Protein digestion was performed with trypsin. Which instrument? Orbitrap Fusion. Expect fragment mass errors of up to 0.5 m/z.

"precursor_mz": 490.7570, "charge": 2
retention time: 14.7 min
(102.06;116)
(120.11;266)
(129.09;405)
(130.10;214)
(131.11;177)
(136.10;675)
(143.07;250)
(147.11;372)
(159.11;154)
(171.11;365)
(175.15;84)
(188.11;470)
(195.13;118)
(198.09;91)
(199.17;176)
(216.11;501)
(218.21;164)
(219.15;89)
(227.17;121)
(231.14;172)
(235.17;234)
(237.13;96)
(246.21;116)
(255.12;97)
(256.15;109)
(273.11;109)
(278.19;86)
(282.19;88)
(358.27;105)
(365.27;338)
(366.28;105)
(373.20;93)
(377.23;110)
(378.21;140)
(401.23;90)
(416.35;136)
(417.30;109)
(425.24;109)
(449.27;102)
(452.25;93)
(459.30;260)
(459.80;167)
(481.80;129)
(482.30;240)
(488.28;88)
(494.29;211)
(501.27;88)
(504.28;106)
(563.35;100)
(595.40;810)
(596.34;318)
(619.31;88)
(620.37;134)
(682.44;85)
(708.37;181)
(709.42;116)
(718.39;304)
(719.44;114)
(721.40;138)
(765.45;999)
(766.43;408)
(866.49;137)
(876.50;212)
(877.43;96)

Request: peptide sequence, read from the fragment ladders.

In neutral form, the 2+ precursor at m/z 490.7570 has a mass of 979.499 Da.

The y ladder begins at 19.018 (water plus a proton) and is read from the C-terminus:
y1 147.11: +128.09 = K/Q
y2 218.21: +71.10 = A
y3 365.27: +147.06 = F
y4 494.29: +129.02 = E
y5 595.40: +101.11 = T
y6 708.37: +112.97 = L/I
y7 765.45: +57.08 = G
y8 866.49: +101.04 = T
Step from the last y ion to MH+: 114.02 = N

The b ladder begins at 1.007 (a proton) and is read from the N-terminus:
b2 216.11: +215.10 = a gap consistent with K/Q + S, or N + T
b3 273.11: +57.00 = G

Answer: the peptide is NTGITEFAK, with calculated mass 979.497 Da. The mass differences alone cannot distinguish L from I or K from Q.

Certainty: very strong, 99%
Assignments: 765.45 = y(7), 595.40 = y(5), 216.11 = b(2), 188.11 = a(2), 766.43 = y(7) M+1, 129.09 = y(1)-H2O, 147.11 = y(1), 365.27 = y(3), 596.34 = y(5) M+1, 120.11 = F immonium, 494.29 = y(4), 708.37 = y(6), 199.17 = b(2)-NH3, 218.21 = y(2), 866.49 = y(8), 481.80 = precursor-H2O++, 256.15 = b(3)-NH3, 273.11 = b(3), 366.28 = y(3) M+1, 255.12 = b(3)-H2O, 198.09 = b(2)-H2O